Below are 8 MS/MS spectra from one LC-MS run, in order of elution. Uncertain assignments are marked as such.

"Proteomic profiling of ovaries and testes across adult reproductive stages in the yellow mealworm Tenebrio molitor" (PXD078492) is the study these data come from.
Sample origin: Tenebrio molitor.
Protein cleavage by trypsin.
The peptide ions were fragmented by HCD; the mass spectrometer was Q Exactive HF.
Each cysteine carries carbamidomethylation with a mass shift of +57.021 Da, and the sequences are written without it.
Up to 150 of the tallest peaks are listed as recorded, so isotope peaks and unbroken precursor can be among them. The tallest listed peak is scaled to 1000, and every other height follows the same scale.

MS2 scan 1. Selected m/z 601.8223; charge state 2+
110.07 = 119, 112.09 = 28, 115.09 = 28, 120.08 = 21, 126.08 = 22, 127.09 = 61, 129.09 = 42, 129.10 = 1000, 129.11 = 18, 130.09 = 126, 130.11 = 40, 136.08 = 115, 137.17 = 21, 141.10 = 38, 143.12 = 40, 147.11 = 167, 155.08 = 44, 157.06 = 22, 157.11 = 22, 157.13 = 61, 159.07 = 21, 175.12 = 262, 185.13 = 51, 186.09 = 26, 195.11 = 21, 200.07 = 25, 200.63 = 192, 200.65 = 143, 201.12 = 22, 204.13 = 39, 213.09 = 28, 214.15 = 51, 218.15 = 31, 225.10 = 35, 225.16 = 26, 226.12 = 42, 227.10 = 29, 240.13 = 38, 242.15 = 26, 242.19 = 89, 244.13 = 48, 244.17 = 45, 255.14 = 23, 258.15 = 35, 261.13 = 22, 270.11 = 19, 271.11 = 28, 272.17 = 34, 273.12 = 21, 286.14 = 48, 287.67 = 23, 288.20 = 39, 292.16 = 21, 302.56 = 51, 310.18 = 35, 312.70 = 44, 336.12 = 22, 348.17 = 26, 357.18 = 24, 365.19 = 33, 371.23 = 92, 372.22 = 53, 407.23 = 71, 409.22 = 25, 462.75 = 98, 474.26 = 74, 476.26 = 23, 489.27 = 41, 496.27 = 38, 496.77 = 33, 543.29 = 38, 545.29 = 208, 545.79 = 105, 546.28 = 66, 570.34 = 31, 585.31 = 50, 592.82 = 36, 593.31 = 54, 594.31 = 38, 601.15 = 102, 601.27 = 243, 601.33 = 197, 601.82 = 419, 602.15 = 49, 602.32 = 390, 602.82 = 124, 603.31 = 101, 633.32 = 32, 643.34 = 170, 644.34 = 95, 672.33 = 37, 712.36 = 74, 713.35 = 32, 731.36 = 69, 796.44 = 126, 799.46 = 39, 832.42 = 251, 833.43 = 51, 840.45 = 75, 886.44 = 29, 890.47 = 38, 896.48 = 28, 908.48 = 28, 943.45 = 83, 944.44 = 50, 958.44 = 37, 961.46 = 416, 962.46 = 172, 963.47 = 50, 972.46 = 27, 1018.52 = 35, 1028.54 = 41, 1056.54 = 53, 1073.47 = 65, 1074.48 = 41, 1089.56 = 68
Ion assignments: 175.12 (y1+), 474.26 (y4+), 731.36 (y6+), 832.42 (y7+), 961.46 (y8+), 1089.56 (y9+), 545.29 (y9++), 242.19 (b2+), 371.23 (b3+), 365.19 (b6++), 157.11 (y1-H2O+), 273.12 (y2-NH3+), 585.31 (y5-H2O+), 357.18 (y6-H2O++), 943.45 (y8-H2O+), 944.44 (y8-NH3+), 225.16 (b2-NH3+), 292.16 (b5-NH3++), 896.48 (b8-NH3+), 592.82 (precursor-H2O++), 593.31 (precursor-NH3++), 601.82 (precursor++), 112.09 (imm(R-NH3)), 129.11 (imm(R)), 545.79 (y9++ iso1), 833.43 (y7+ iso1), 962.46 (y8+ iso1), 963.47 (y8+ iso2)
Best hit: LKETQEAIDR [strong]
Elemental formula: C50H87N15O19
Error: -0.2 ppm
Protein match: Uncharacterized protein (GEV33_006530, A0A8J6LJR7)
Protein positions: 19-28
Species: Tenebrio molitor

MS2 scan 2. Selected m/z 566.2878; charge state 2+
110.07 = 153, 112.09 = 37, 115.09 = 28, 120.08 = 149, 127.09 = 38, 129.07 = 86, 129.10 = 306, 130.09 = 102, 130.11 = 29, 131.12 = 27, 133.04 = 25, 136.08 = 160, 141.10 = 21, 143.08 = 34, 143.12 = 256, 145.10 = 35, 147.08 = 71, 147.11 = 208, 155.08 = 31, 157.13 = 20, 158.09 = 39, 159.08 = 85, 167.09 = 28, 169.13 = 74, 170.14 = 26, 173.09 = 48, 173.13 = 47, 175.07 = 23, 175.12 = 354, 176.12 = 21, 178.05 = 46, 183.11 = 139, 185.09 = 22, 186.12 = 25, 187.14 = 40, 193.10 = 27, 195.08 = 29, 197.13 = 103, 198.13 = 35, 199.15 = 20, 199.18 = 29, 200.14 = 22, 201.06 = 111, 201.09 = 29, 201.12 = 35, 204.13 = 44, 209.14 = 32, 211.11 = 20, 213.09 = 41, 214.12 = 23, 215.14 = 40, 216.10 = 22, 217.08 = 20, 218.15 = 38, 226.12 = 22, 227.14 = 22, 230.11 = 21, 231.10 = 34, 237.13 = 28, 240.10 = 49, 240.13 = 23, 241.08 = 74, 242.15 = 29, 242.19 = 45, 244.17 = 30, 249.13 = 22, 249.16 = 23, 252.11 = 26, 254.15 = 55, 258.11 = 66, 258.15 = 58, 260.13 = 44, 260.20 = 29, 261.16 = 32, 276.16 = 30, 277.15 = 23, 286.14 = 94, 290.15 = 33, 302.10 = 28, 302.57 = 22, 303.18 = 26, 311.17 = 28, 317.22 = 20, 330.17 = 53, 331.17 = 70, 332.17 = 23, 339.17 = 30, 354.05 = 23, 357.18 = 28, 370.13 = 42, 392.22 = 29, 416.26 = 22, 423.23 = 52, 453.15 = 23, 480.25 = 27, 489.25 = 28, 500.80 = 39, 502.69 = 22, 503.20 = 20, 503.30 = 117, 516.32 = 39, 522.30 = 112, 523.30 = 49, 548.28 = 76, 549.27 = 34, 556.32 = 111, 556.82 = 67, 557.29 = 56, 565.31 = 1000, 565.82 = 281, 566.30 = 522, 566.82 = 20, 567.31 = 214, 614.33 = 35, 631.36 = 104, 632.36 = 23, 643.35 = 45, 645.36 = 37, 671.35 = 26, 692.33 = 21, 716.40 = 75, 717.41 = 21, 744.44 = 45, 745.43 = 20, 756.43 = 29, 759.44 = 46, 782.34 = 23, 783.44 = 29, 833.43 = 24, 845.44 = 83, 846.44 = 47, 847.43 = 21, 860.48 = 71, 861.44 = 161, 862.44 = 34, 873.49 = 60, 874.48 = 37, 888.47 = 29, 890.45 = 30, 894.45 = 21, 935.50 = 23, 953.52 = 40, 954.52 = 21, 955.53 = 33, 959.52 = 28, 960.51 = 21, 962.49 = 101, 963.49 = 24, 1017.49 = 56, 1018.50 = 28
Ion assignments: 175.12 (y1+), 303.18 (y2+), 416.26 (y3+), 503.30 (y4+), 631.36 (y5+), 744.44 (y6+), 873.49 (y7+), 158.09 (y1-NH3+), 614.33 (y5-NH3+), 241.08 (b2-H2O+), 370.13 (b3-H2O+), 231.10 (a2+), 557.29 (precursor-H2O++), 112.09 (imm(R-NH3)), 176.12 (y1+ iso1), 632.36 (y5+ iso1)
Best hit: EEELQSIQR [strong]
Elemental formula: C46H78N14O19
Error: +3.8 ppm
Protein match: Zinc finger RNA-binding protein (GEV33_011896, A0A8J6H335)
Protein positions: 259-267
Species: Tenebrio molitor

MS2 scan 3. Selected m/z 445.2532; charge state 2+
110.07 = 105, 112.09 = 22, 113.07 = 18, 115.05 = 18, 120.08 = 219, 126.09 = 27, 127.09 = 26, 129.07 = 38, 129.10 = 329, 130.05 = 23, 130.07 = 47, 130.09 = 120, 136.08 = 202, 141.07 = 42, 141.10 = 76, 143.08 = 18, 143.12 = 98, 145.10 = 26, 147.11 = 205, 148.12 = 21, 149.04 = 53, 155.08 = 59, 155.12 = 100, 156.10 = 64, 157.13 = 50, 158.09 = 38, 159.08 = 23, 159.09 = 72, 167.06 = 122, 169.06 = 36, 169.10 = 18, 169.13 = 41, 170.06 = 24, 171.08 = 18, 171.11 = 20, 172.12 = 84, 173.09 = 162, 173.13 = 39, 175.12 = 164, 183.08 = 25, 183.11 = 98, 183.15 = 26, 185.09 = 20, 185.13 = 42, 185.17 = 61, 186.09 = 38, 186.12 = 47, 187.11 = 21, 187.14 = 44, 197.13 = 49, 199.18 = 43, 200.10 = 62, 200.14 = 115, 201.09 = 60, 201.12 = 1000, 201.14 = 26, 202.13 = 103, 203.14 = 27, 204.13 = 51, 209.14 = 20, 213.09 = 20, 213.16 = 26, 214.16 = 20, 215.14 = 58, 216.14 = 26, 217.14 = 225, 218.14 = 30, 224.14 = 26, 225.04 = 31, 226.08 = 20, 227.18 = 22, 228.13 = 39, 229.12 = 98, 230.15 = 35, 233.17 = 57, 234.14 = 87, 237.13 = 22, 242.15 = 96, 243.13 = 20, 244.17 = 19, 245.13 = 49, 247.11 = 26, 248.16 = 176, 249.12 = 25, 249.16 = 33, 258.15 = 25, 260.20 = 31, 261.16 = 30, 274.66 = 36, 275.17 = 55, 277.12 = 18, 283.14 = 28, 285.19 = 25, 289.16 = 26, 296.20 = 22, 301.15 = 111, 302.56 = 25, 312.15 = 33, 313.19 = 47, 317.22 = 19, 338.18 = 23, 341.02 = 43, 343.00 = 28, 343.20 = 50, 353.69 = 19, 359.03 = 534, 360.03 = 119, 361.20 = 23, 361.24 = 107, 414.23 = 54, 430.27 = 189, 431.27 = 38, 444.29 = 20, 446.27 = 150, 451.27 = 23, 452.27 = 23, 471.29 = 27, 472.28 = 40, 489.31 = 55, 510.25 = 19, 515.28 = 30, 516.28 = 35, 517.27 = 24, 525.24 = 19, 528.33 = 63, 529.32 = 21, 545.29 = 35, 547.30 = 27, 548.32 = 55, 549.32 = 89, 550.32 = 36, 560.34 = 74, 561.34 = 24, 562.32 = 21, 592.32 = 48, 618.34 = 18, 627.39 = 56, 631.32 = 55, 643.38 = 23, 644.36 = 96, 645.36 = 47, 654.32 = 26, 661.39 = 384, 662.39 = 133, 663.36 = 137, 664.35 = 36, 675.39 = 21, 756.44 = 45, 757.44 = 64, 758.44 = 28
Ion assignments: 147.11 (y1+), 248.16 (y2+), 361.24 (y3+), 489.31 (y4+), 560.34 (y5+), 661.39 (y6+), 229.12 (b2+), 129.10 (y1-H2O+), 130.09 (y1-NH3+), 230.15 (y2-H2O+), 471.29 (y4-H2O+), 472.28 (y4-NH3+), 643.38 (y6-H2O+), 644.36 (y6-NH3+), 757.44 (y7-NH3+), 312.15 (b3-H2O+), 201.12 (a2+), 283.14 (internal-TAQ-H2O), 301.15 (internal-TAQ), 313.19 (internal-AQL), 414.23 (internal-ITAQ), 148.12 (y1+ iso1), 202.13 (a2+ iso1), 561.34 (y5+ iso1), 645.36 (y6-NH3+ iso1), 662.39 (y6+ iso1)
Best hit: DITAQLTK [strong]
Elemental formula: C38H68N10O14
Error: +0.2 ppm
Protein match: C-1-tetrahydrofolate synthase, cytoplasmic (GEV33_014171, A0A8J6H779)
Protein positions: 19-26
Species: Tenebrio molitor

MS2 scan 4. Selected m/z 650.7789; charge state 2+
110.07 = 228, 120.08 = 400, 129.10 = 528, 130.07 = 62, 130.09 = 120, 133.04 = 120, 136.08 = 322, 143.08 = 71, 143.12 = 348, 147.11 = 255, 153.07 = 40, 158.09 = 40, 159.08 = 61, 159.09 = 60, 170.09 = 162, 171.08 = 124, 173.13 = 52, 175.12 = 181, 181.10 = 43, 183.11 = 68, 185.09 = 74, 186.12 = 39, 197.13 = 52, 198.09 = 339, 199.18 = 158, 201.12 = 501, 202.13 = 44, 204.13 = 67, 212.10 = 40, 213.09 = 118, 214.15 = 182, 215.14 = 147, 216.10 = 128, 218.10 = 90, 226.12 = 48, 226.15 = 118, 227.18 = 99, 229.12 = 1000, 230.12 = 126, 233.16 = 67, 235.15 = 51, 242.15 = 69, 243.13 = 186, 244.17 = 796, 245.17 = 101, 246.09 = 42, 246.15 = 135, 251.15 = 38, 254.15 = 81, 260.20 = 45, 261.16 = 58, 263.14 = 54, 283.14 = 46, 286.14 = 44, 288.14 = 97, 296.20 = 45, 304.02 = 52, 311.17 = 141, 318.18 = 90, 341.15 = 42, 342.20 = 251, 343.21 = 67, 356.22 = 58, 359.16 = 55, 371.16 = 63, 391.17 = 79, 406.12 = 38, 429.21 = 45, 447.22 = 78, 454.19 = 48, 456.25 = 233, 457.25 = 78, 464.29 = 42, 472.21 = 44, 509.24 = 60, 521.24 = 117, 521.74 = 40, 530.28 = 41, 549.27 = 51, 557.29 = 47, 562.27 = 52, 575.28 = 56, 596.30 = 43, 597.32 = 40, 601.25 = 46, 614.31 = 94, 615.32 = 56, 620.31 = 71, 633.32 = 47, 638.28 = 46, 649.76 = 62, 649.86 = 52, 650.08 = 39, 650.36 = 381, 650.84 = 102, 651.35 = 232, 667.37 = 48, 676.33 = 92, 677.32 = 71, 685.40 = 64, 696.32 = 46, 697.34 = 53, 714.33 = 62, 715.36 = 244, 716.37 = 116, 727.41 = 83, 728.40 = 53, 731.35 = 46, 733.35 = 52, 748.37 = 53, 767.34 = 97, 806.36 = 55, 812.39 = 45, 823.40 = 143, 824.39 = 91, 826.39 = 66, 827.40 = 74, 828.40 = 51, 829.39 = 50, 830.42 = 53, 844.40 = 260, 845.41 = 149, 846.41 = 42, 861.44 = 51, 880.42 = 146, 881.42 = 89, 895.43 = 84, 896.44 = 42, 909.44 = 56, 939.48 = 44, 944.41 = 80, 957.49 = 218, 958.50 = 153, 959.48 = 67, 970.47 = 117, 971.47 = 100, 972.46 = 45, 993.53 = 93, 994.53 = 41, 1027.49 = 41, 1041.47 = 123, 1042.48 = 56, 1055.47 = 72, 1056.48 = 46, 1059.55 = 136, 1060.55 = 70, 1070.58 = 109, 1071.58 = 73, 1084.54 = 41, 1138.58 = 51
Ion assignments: no ion series assigned
Best hit: not identified

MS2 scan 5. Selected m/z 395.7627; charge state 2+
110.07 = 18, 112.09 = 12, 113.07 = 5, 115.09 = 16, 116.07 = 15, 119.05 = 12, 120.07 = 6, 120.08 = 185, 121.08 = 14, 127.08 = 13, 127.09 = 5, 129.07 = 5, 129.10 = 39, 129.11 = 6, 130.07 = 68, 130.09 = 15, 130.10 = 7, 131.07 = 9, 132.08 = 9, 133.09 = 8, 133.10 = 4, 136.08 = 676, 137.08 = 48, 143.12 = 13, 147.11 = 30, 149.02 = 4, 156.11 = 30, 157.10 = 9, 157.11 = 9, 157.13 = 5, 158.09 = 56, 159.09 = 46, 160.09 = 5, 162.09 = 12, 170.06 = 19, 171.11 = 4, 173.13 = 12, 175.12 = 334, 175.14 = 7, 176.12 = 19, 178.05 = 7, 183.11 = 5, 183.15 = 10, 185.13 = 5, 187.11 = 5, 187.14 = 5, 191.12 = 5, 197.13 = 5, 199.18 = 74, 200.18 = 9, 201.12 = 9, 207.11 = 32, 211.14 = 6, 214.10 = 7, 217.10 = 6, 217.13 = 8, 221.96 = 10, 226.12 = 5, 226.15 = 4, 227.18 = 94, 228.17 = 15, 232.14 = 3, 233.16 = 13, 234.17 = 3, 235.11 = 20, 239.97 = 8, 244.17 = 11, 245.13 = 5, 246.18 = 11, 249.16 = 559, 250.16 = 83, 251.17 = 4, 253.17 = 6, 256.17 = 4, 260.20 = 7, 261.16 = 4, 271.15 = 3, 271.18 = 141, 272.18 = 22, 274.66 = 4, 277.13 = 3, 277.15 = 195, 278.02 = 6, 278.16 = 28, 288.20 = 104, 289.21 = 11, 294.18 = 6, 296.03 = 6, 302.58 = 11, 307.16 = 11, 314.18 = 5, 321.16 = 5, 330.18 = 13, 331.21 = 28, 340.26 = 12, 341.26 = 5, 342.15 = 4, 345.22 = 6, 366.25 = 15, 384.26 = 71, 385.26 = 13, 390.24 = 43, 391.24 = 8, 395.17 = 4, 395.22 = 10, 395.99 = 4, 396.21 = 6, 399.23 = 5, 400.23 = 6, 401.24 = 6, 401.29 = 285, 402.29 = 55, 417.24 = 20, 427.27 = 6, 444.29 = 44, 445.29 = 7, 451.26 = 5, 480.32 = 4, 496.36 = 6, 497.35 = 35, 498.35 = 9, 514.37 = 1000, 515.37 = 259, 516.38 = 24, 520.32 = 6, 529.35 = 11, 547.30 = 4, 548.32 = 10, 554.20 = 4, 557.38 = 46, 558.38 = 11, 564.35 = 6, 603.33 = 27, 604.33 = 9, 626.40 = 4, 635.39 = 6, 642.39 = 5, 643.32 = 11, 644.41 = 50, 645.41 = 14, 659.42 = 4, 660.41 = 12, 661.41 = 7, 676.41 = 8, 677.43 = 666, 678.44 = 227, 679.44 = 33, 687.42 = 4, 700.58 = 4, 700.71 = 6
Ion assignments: no ion series assigned
Best hit: unassigned

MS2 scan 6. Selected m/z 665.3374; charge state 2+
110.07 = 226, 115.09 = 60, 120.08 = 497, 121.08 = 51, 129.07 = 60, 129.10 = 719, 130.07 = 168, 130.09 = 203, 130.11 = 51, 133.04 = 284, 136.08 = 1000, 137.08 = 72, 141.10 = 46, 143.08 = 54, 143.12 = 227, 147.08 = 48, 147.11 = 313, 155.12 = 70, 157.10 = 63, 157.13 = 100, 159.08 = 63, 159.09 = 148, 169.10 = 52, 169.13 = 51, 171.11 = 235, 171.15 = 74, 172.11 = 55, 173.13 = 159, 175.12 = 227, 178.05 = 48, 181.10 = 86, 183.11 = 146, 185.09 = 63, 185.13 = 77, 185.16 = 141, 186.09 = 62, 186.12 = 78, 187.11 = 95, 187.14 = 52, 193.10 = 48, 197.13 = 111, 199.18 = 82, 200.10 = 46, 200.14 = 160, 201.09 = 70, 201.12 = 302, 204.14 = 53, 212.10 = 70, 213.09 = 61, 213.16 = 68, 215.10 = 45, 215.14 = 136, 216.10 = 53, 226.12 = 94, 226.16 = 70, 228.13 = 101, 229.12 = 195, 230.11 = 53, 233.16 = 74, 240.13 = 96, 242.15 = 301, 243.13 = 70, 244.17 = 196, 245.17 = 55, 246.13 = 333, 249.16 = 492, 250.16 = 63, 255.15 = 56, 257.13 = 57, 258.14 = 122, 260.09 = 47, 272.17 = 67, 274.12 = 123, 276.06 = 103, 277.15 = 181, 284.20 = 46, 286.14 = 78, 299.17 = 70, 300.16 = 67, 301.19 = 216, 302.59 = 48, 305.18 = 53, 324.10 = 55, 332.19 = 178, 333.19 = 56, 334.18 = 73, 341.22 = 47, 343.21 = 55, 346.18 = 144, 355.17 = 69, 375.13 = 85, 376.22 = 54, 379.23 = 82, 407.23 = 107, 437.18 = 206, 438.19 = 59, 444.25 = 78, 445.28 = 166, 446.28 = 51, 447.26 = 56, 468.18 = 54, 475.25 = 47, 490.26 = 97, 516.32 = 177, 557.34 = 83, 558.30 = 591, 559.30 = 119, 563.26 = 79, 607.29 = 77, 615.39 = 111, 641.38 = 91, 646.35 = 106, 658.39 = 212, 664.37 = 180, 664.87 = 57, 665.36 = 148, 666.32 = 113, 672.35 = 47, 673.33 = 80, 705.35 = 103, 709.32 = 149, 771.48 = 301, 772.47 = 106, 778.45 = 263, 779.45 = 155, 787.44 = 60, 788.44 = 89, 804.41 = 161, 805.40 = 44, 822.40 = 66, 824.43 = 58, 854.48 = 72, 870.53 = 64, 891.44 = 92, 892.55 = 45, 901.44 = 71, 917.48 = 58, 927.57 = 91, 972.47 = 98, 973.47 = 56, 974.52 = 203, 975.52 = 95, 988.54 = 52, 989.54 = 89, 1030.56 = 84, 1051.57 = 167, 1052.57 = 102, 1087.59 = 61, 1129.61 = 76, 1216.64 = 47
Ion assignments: no ion series assigned
Best hit: not identified
Part of the spectrum fits: LYCIYVAIGQK [z=2] - 147.11 (y1+), 277.15 (b2+), 332.19 (y3+), 437.18 (b3+), 445.28 (y4+), 778.45 (y7+), 1051.57 (y9+)

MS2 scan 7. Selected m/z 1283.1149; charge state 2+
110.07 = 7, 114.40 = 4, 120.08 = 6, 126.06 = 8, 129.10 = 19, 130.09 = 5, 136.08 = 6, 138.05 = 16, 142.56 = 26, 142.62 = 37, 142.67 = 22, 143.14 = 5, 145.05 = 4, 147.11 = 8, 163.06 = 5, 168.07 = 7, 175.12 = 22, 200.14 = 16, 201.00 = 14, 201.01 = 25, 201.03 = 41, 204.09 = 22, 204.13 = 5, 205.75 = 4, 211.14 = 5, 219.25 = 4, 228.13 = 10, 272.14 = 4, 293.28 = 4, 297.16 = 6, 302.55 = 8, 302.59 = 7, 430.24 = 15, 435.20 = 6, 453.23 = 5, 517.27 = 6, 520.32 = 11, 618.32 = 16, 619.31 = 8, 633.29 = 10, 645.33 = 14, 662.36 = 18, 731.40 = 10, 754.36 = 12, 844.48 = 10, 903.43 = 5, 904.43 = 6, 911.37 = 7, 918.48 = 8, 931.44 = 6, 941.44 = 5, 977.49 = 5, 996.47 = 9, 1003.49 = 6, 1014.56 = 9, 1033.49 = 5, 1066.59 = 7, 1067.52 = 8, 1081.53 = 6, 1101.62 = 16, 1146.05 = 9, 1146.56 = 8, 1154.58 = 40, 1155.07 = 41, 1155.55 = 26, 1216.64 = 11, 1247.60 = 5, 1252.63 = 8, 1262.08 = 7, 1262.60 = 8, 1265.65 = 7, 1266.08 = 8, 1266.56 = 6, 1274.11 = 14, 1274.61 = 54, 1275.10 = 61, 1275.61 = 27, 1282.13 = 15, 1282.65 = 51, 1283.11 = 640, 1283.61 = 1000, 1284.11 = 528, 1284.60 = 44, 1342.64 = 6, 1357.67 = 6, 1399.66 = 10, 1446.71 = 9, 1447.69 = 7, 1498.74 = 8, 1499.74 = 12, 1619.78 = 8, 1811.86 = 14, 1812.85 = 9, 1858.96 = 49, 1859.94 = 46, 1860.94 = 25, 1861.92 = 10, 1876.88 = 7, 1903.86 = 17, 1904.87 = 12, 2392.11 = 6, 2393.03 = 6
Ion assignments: 175.12 (y1+), 662.36 (y5+), 918.48 (y8+), 1081.53 (y9+), 1342.64 (y11+), 1399.66 (y12+), 1498.74 (y13+), 1811.86 (y16+), 1154.58 (y20++), 1247.60 (y22++), 754.36 (b7+), 1903.86 (b18+), 272.14 (y2-NH3+), 435.20 (y3-NH3+), 645.33 (y5-NH3+), 1146.05 (y20-NH3++), 1274.11 (precursor-H2O++), 1274.61 (precursor-NH3++), 1283.11 (precursor++), 120.08 (imm(F)), 136.08 (imm(Y)), 1146.56 (y20-NH3++ iso1), 1283.61 (precursor++ iso1), 1284.11 (precursor++ iso2), 1284.60 (precursor++ iso3), 1499.74 (y13+ iso1), 1904.87 (b18+ iso1)
Best hit: AGEWGPRPSEVGFNYAGQPIYNR [strong]
Elemental formula: C116H165N33O34
Error: -1.7 ppm
Protein match: Uncharacterized protein (GEV33_012053, A0A8J6HBJ5)
Protein positions: 144-166
Species: Tenebrio molitor

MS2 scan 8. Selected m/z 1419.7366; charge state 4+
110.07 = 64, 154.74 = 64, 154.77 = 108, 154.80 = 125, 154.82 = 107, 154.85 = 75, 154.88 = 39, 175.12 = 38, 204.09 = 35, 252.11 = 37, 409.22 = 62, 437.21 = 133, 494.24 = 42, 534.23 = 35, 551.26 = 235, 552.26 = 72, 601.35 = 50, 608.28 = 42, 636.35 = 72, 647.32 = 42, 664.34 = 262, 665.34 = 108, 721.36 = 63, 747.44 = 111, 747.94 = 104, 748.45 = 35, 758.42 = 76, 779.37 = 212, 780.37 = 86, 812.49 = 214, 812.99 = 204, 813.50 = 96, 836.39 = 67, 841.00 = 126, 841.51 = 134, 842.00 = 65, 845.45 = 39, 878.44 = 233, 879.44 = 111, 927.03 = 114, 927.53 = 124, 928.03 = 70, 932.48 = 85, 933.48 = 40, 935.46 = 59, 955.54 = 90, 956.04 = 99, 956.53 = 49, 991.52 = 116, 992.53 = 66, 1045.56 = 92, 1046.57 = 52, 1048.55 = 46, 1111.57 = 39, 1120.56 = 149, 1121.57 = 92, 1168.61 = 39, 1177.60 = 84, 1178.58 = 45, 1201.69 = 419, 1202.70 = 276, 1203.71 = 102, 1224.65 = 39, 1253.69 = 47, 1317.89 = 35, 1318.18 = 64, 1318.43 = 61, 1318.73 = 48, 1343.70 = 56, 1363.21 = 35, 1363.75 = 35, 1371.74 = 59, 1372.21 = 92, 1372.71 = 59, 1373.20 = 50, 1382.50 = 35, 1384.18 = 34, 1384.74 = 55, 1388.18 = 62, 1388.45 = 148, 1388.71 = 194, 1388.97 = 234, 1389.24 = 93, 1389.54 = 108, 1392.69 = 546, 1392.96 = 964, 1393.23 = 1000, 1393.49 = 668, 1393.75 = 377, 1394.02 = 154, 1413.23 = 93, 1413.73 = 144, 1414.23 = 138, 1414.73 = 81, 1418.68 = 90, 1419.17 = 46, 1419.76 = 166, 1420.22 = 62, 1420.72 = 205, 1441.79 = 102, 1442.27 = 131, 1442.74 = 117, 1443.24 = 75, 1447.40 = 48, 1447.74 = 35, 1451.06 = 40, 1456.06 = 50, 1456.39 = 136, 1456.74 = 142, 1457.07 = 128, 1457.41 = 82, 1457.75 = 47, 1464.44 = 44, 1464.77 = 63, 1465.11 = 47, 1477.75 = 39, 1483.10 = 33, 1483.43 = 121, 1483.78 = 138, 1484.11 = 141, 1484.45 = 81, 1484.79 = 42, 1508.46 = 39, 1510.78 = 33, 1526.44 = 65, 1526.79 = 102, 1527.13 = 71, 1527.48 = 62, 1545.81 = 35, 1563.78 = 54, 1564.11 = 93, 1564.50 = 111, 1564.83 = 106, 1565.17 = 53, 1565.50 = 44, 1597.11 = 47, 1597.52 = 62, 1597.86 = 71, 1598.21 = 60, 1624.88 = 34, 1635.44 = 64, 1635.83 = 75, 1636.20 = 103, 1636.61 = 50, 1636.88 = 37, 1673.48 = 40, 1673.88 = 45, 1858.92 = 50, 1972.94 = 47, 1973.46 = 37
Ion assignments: no ion series assigned
Best hit: none found